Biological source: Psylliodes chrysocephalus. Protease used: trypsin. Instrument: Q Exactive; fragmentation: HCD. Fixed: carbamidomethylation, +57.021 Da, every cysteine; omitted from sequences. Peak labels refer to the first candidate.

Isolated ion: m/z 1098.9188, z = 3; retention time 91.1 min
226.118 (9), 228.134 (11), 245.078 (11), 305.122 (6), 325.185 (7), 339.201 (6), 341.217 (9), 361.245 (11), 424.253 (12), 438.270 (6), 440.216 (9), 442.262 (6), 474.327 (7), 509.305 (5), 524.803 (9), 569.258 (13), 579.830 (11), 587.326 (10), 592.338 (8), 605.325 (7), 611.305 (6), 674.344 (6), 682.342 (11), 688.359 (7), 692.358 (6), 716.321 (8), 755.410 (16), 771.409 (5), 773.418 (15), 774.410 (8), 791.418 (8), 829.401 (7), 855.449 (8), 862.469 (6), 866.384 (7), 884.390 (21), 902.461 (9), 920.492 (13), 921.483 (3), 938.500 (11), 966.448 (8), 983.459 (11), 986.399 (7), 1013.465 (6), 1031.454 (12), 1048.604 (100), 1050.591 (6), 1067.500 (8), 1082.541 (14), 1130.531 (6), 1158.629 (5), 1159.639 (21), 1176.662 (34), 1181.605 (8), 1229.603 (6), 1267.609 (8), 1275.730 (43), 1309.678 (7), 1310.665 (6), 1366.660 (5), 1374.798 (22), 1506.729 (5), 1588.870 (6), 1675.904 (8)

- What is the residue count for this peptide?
  29 residues.

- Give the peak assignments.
  361.245 y3 +TLK | 474.327 y4 +L | 1048.604 y9 | 524.803 y9++ | 1176.662 y10 +Q | 1275.730 y11 +V | 1374.798 y12 +V | 1588.870 y14 +DV | 1675.904 y15 +S | 341.217 b3 +LVQ | 442.262 b4 +T | 605.325 b5 +Y | 692.358 b6 +S | 791.418 b7 +V | 938.500 b8 +F | 1506.729 b13 | 1158.629 y10-H2O | 1159.639 y10-NH3 | 579.830 y10-H2O++ | 424.253 b4-H2O | 587.326 b5-H2O | 674.344 b6-H2O | 773.418 b7-H2O | 774.410 b7-NH3 | 920.492 b8-H2O | 921.483 b8-NH3 | 226.118 QP internal | 228.134 VQ internal | 245.078 DE internal | 325.185 PNL internal | 440.216 PNLD internal | 569.258 PNLDE internal | 682.342 PNLDEI internal | 688.359 PYNSLL internal

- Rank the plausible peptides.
  LVQTYSVFPNLDEISDVVVQPYNSLLTLK (prob. 99%)

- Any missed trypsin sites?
  It has none.

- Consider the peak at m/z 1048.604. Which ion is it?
  For m/z 1048.604, the assignment is y9: the last 9 residues (PYNSLLTLK), charge 1+.

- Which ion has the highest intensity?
  The m/z 1048.604 peak is y9, meaning the last 9 residues (PYNSLLTLK), charge 1+.

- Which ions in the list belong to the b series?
  b3, b4, b5, b6, b7, b8 and b13.